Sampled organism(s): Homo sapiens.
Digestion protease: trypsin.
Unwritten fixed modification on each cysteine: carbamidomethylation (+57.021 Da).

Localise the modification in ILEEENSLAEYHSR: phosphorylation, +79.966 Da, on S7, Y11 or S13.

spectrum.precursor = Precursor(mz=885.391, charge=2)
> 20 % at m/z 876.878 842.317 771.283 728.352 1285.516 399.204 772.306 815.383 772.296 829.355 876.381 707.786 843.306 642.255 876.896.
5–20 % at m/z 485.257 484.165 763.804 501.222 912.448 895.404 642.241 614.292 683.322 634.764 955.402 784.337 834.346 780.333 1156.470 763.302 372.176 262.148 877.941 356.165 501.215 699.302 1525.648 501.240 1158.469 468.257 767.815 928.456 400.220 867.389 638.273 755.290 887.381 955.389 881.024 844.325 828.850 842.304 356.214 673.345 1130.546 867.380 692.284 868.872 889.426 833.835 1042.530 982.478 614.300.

The modification lies on Y11, hence ILEEENSLAEY[+79.9663]HSR. Localization to Y11 is in line with y2 at 262.148 and y3 at 399.204; localization to S13 is not. Fits Y11, not S7: y5 at 771.283, b7 at 815.383 and y6 at 842.317.

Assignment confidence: firm
Peak assignments: 262.148 is y2; 356.214 is b3; 372.176 is LEE internal; 399.204 is y3; 485.257 is b4; 501.215 is LEEE internal; 614.300 is b5; 642.241 is y4; 707.786 is y11 2+; 728.352 is b6; 763.302 is y12-H2O 2+; 763.804 is y12-NH3 2+; 771.283 is y5; 772.306 is y12 2+; 815.383 is b7; 828.850 is y13 2+; 842.317 is y6; 876.381 is precursor-H2O 2+; 876.878 is precursor-NH3 2+; 928.456 is b8; 955.402 is y7; 982.478 is b9-NH3; 1156.470 is y9; 1285.516 is y10